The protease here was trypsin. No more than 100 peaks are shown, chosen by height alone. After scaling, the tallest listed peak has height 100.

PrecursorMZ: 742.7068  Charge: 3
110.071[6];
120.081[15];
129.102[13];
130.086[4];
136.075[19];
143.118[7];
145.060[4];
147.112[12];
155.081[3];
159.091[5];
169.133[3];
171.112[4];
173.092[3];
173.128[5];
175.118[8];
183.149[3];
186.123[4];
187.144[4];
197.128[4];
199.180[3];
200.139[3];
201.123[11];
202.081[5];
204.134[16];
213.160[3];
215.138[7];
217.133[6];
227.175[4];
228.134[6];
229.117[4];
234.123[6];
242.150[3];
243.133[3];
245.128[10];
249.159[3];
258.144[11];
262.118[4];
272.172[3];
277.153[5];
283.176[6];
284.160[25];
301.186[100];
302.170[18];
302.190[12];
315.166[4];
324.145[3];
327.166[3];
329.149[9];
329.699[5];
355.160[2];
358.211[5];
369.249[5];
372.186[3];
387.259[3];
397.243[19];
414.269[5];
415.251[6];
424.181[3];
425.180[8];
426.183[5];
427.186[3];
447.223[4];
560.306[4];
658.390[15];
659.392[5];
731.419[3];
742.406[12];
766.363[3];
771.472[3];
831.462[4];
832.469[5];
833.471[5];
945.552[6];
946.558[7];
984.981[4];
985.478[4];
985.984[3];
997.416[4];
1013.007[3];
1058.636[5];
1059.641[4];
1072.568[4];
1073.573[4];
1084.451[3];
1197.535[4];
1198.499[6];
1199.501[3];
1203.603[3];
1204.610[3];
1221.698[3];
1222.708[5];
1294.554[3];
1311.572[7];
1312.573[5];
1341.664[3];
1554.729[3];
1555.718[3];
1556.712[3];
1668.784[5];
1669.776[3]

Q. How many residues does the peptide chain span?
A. A total of 20 residues.

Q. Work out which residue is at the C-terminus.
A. The residue is lysine (K).

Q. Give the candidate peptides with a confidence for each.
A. SGINSLQWHMGEDIPFIPGK (confidence 99%)

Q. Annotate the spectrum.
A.
110.071 → immonium H
120.081 → immonium F
129.102 → y(1)-H2O
130.086 → y(1)-NH3
143.118 → internal-GI-CO
145.060 → b(2)
147.112 → y(1)
155.081 → internal-PG
159.091 → immonium W
171.112 → internal-GI
173.128 → internal-SL-CO
186.123 → y(2)-H2O
200.139 → internal-IN-CO
201.123 → internal-SL
202.081 → internal-NS
204.134 → y(2)
217.133 → internal-PF-CO
228.134 → internal-IN
229.117 → internal-DI
242.150 → internal-LQ
245.128 → internal-PF
258.144 → b(3)
283.176 → y(3)-H2O
284.160 → y(3)-NH3
301.186 → y(3)
302.190 → y(3)+i
315.166 → internal-INS
324.145 → internal-WH
329.699 → y(6)²⁺
355.160 → b(4)-NH3
358.211 → internal-IPF
372.186 → b(4)
397.243 → y(4)-NH3
414.269 → y(4)
658.390 → y(6)
659.392 → y(6)+i
771.472 → y(7)
984.981 → y(17)²⁺
985.478 → y(17)²⁺+i
985.984 → y(17)²⁺+2i
1072.568 → y(10)
1073.573 → y(10)+i
1203.603 → y(11)
1204.610 → y(11)+i

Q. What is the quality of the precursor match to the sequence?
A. Expected m/z 742.7053; deviation +2.1 ppm.